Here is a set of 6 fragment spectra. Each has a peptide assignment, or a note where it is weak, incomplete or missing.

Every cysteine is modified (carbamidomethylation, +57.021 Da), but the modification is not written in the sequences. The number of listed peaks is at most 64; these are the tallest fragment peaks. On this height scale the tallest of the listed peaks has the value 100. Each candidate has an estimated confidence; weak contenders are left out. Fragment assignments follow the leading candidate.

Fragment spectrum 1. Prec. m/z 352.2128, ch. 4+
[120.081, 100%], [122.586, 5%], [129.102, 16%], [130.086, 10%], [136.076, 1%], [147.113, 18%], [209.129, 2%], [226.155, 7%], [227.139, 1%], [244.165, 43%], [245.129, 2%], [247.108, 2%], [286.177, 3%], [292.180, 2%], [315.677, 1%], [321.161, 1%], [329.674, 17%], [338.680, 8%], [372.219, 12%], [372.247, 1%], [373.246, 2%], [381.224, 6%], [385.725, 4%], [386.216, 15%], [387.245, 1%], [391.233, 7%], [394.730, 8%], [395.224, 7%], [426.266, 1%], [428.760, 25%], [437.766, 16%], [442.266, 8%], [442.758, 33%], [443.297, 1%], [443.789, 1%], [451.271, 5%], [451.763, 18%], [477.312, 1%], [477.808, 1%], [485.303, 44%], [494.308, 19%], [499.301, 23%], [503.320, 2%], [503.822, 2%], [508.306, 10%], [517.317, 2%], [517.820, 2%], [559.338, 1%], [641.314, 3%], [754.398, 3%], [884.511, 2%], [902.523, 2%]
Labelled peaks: y1 = 147.113 | y2 = 244.165 | y2^2 = 122.586 | y3 = 391.233 | y10^3 = 426.266 | b5^2 = 338.680 | b6^2 = 395.224 | b7 = 902.523 | b7^2 = 451.763 | b8^2 = 508.306 | y1-18 = 129.102 | y1-17 = 130.086 | y2-18 = 226.155 | y2-17 = 227.139 | b5-18^2 = 329.674 | b6-18^2 = 386.216 | b7-18 = 884.511 | b7-18^2 = 442.758 | b8-18^2 = 499.301 | int(FP) = 245.129 | immonium F = 120.081 | immonium Y = 136.076
Rank 1: EYRARLILFPK
Probability correct: 0.99
Lower-ranked matches: none found
Protein: 60S ribosomal protein L13 (LOC113497028, A0A7E5VV98)
Measured neutral mass: 1404.822 Da

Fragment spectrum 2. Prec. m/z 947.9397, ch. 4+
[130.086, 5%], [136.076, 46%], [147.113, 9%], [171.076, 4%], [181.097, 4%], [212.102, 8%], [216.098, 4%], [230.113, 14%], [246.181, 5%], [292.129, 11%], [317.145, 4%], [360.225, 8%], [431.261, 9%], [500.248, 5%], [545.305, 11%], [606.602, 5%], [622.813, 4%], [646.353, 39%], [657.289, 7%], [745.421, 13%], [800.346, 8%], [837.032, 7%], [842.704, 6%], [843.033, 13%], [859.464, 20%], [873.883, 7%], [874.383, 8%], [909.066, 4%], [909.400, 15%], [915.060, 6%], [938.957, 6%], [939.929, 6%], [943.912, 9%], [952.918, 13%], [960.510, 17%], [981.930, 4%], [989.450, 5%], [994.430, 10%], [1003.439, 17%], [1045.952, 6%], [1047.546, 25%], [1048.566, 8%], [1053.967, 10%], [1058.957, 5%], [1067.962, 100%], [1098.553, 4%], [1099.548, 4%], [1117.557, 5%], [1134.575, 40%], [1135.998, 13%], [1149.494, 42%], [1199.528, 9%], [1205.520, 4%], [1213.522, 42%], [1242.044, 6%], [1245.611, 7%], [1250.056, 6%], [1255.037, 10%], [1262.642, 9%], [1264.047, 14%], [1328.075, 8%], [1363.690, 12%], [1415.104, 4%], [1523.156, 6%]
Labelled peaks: y1 = 147.113 | y2 = 246.181 | y3 = 360.225 | y4 = 431.261 | y5 = 545.305 | y6 = 646.353 | y7 = 745.421 | y8 = 859.464 | y9 = 960.510 | y10 = 1047.546 | y11 = 1134.575 | y12 = 1262.642 | y13 = 1363.690 | b14^2 = 800.346 | b15^2 = 873.883 | b16^2 = 909.400 | b16^3 = 606.602 | b17^2 = 952.918 | b18^2 = 1003.439 | b19^2 = 1067.962 | b20^2 = 1149.494 | b21^2 = 1213.522 | b22^2 = 1264.047 | b22^3 = 843.033 | b23^2 = 1328.075 | b25^2 = 1415.104 | y1-17 = 130.086 | y11-17 = 1117.557 | y12-17 = 1245.611 | y12-18^2 = 622.813 | b17-18^2 = 943.912 | b18-18^2 = 994.430 | b19-18^2 = 1058.957 | b22-18^2 = 1255.037 | int(QT-18) = 212.102 | int(QS) = 216.098 | int(QT) = 230.113 | int(YQ) = 292.129 | int(TQS) = 317.145 | immonium Y = 136.076 | b15^2 isotope = 874.383
Rank 1: MSSDTSRSFMRPSEFASTEYQTQSSTNVTNANVK
Probability correct: 0.90
Lower-ranked matches: none found
Protein: Talin-1 isoform X1 (LOC113499982, A0A7E5W6Y1)
Measured neutral mass: 3787.730 Da

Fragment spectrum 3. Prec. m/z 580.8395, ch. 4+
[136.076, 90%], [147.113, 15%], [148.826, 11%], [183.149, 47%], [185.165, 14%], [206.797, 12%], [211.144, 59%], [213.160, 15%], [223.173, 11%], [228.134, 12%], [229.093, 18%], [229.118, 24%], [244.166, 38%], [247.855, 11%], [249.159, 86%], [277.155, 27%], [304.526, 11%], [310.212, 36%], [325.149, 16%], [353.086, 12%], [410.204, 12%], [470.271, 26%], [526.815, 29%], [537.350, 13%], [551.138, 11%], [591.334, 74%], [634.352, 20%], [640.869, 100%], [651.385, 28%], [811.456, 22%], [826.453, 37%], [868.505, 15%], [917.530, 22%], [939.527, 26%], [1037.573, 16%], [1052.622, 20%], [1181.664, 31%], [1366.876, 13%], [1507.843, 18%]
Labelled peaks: y1 = 147.113 | y2 = 244.166 | y7 = 826.453 | y8^2 = 470.271 | y9 = 1052.622 | y9^2 = 526.815 | y10 = 1181.664 | y10^2 = 591.334 | y11^2 = 640.869 | y14^2 = 811.456 | y16^2 = 917.530 | b2 = 277.155 | a2 = 249.159 | int(IP-28) = 183.149 | int(LV-28) = 185.165 | int(IP) = 211.144 | int(LV) = 213.160 | int(LN) = 228.134 | int(NN) = 229.093 | int(VE) = 229.118 | int(PLV) = 310.212 | int(PNTP) = 410.204 | int(PLVLNN) = 651.385 | immonium Y = 136.076
Rank 1: YIPLVLNNLVEIINRPNTPK
Probability correct: 0.99
Lower-ranked matches: none found
Protein: Transportin-1 (LOC113502019, A0A7E5WFI9)
Measured neutral mass: 2319.329 Da

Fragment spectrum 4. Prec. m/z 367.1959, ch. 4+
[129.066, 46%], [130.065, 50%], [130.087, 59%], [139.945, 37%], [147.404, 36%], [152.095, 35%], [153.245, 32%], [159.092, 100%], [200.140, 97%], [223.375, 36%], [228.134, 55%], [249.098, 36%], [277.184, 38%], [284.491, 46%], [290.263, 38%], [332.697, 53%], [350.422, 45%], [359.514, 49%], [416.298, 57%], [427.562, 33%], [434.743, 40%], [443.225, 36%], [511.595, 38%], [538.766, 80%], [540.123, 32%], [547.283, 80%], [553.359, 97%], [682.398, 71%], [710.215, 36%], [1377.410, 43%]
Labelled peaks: y3 = 416.298 | y4 = 553.359 | y4^2 = 277.184 | y5 = 682.398 | y6^2 = 434.743 | b2 = 228.134 | y1-17 = 130.087 | y5-18^2 = 332.697 | y8-17^2 = 547.283 | a2 = 200.140 | int(GA) = 129.066 | immonium W = 159.092
Rank 1: NLGAQNWEHIRK
Probability correct: 0.90
Lower-ranked matches: none found
Protein: Conserved oligomeric Golgi complex subunit 8 (LOC113498439, A0A7E5W0T4)
Measured neutral mass: 1464.754 Da

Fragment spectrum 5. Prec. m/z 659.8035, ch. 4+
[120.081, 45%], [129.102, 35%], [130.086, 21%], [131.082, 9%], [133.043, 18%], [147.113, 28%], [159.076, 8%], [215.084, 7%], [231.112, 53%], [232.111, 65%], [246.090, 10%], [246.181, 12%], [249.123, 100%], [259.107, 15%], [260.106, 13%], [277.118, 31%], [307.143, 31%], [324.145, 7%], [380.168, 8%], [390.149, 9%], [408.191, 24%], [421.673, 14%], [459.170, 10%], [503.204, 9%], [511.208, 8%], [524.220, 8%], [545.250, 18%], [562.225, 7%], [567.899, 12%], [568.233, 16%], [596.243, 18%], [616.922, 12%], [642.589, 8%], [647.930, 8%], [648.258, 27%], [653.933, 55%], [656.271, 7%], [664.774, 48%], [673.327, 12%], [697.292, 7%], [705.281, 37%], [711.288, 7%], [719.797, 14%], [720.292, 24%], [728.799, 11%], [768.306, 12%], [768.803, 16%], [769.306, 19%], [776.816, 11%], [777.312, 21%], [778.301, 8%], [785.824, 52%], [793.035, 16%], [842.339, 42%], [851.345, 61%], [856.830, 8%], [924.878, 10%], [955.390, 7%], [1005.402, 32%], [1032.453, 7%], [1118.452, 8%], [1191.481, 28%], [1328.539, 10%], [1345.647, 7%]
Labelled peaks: y1 = 147.113 | y2 = 246.181 | y12 = 1345.647 | y12^2 = 673.327 | y22^3 = 793.035 | b2 = 260.106 | y1-18 = 129.102 | y1-17 = 130.086 | a1 = 133.043 | a2 = 232.111
Rank 1: CVSADSADEKVEPAEEAEKTDEVK
Probability correct: 0.60
Lower-ranked matches: something unlisted (0.40)
Measured neutral mass: 2635.185 Da

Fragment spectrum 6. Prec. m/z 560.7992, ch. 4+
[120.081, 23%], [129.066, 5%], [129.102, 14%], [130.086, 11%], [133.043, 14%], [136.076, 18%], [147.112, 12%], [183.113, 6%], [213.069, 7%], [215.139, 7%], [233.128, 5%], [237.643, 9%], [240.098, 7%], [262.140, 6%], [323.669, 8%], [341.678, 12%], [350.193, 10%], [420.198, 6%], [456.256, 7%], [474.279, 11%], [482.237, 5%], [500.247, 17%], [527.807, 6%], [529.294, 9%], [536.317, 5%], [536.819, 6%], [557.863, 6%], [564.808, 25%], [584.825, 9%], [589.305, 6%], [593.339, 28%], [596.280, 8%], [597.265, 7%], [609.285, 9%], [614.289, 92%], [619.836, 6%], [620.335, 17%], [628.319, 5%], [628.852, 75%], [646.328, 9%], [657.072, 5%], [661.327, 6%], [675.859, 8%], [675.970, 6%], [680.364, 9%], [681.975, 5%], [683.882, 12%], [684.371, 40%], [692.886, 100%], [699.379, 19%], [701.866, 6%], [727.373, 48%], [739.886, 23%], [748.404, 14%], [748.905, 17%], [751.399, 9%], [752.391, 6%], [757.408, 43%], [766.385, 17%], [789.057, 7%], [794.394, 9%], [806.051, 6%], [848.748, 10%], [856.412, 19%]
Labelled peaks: y1 = 147.112 | y8^2 = 536.317 | y9^2 = 593.339 | y10^2 = 628.852 | y11^2 = 692.886 | y12^2 = 757.408 | b4 = 500.247 | b5 = 614.289 | b6 = 727.373 | b7 = 856.412 | y1-18 = 129.102 | y1-17 = 130.086 | y8-17^2 = 527.807 | y9-17^2 = 584.825 | y11-18^2 = 683.882 | y11-17^2 = 684.371 | y12-18^2 = 748.404 | b4-18 = 482.237 | b5-18 = 596.280 | b5-17 = 597.265 | b7-17^2 = 420.198 | a6 = 699.379 | y8^2 isotope = 536.819 | y12-18^2 isotope = 748.905
Rank 1: ERVDNLEQANQELERLRK
Probability correct: 0.90
Lower-ranked matches: none found
Protein: Disks large homolog 5 (LOC113497825, A0A7E5VZ57)
Measured neutral mass: 2239.168 Da

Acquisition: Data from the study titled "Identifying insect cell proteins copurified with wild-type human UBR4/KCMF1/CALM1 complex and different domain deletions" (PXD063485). Biological source: Trichoplusia ni. Conditions of this sample: strain: High Five cells; material: purified recombinant human UBR4/KCMF1/CALM1 complex with copurified insect proteins; extract: HisTrap affinity and size-exclusion purification. Digest: trypsin. MS/MS on Orbitrap Exploris 480, fragmentation by HCD.